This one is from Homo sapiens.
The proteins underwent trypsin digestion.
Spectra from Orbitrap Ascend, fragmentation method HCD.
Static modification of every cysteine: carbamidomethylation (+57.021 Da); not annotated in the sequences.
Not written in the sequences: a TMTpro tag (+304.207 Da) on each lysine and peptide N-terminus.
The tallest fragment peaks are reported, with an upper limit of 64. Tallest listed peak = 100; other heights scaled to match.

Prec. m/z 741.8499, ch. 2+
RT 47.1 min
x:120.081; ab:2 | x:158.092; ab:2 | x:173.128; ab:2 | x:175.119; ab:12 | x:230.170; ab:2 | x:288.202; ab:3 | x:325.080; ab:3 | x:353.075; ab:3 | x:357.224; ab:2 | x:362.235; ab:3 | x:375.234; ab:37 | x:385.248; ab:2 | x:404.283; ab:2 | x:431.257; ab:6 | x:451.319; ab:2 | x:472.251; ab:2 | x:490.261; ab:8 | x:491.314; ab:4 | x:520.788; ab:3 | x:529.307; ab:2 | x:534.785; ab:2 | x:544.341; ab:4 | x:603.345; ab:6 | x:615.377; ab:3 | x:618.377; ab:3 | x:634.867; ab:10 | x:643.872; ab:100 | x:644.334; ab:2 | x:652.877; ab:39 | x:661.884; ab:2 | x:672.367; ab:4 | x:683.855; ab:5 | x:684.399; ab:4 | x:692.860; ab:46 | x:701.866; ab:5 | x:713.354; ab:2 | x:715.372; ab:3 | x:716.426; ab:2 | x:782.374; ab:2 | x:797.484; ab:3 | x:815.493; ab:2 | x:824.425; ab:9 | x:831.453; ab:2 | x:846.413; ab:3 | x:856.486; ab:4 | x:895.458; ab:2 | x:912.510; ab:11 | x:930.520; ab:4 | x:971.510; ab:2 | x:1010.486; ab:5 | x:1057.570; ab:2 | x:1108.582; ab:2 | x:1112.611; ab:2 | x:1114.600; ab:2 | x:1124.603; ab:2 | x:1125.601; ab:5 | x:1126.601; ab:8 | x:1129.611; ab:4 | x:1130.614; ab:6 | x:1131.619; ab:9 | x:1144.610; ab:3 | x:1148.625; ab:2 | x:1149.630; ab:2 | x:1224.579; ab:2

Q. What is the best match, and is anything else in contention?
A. GS[Phospho]LAS[Phospho]LDSLR
Match confidence: 0.99

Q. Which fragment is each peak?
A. 158.092: y1-NH3; 175.119: y1; 288.202: y2; 357.224: y3-H2O; 362.235: b1; 375.234: y3; 431.257: b2-H3PO4; 472.251: y4-H2O; 490.261: y4; 544.341: b3-H3PO4; 603.345: y5; 615.377: b4-H3PO4; 672.367: y6-H3PO4; 692.860: prec-H3PO4++; 713.354: b4; 782.374: b5-H3PO4; 856.486: y8-H3PO4; 895.458: b6-H3PO4; 1010.486: b7-H3PO4

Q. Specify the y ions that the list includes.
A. y1, y2, y3, y4 and y5.

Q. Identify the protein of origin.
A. Catenin delta-1 (CTNND1, O60716), residues 345 to 354.

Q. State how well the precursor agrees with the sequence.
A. m/z (calc) = 741.8499; error = 0.0 ppm.